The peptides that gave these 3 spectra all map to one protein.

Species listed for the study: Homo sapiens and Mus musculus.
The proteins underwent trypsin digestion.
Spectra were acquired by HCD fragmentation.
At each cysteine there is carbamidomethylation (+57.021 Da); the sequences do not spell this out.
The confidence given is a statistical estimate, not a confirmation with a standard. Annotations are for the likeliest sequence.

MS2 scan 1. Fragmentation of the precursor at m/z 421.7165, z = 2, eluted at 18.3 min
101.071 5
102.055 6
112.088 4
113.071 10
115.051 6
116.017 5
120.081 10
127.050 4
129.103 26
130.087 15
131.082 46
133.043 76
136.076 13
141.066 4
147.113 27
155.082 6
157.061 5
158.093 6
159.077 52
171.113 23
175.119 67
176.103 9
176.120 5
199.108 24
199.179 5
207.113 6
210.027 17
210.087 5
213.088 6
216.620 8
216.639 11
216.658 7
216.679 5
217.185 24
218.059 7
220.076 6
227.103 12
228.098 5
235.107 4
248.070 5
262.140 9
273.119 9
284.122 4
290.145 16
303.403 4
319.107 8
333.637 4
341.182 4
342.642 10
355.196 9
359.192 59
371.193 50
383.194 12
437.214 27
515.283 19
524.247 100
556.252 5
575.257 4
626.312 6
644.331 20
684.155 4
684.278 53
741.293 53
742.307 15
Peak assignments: [(102.055, "E immonium"), (129.103, "y1-H2O"), (130.087, "y1-NH3"), (147.113, "y1"), (171.113, "a2"), (199.108, "b2"), (262.140, "y2"), (284.122, "int. PEG"), (341.182, "y3-H2O"), (359.192, "y3"), (371.193, "y7 2+"), (383.194, "int. PEGV"), (515.283, "y5"), (626.312, "y6-H2O"), (644.331, "y6")]
Sequences that fit:
* TPEGVPDK | very strong, 99%

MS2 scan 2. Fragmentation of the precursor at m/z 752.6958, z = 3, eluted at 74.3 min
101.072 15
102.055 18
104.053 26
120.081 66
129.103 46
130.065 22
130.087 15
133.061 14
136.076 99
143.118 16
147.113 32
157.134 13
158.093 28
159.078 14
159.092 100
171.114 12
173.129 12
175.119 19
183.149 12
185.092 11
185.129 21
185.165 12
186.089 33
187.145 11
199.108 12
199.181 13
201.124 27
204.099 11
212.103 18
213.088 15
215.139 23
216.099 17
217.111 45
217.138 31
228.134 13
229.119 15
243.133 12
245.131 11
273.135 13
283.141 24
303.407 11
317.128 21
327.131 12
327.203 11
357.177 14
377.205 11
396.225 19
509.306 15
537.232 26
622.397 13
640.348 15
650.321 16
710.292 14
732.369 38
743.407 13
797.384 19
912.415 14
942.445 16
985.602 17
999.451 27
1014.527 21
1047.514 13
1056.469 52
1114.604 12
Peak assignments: [(102.055, "E immonium"), (120.081, "F immonium"), (129.103, "y1-H2O"), (130.087, "y1-NH3"), (136.076, "Y immonium"), (147.113, "y1"), (159.092, "W immonium"), (327.203, "int. PTK"), (357.177, "int. IEN"), (377.205, "y3"), (537.232, "y4"), (640.348, "b6-H2O"), (650.321, "y5"), (797.384, "y6"), (912.415, "y7"), (999.451, "y8"), (1014.527, "b9"), (1056.469, "y9")]
Sequences that fit:
* YPTKPAIENWGSDFLCTEK | very strong, 99%

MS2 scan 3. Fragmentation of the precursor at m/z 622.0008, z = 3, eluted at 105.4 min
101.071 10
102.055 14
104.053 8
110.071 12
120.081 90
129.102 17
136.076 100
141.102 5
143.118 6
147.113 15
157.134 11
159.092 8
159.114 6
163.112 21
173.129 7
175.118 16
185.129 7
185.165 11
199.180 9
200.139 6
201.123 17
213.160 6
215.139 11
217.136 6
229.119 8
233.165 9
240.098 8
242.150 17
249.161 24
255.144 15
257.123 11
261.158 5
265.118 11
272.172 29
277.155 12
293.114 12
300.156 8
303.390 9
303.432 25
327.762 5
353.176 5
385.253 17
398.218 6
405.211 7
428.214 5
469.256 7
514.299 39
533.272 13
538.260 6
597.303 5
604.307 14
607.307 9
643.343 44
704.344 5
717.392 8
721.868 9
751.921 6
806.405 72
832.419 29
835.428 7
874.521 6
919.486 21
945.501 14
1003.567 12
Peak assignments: [(101.071, "Q immonium"), (102.055, "E immonium"), (136.076, "Y immonium"), (157.134, "int. AL-CO"), (175.118, "y1"), (185.129, "int. AL"), (201.123, "int. LD-CO"), (229.119, "int. LD"), (242.150, "int. IQ"), (249.161, "a2"), (255.144, "y2-NH3"), (257.123, "int. QQ"), (265.118, "int. YE-CO"), (272.172, "y2"), (277.155, "b2"), (293.114, "int. YE"), (300.156, "int. ALD"), (385.253, "y3"), (405.211, "b3"), (428.214, "int. QALD"), (514.299, "y4"), (533.272, "b4"), (604.307, "b5"), (643.343, "y5"), (717.392, "b6"), (806.405, "y6"), (832.419, "b7"), (919.486, "y7"), (945.501, "b8")]
Sequences that fit:
* YIQQALDILYEELPR | very strong, 99%

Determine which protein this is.
Phospholipase B1, membrane-associated (Plb1, Q3TTY0, Mus musculus).

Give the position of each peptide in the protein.
TPEGVPDK (643-650), YPTKPAIENWGSDFLCTEK (1062-1080), YIQQALDILYEELPR (1235-1249).

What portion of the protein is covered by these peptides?
Residue count: 42 covered of 1478 total (3%).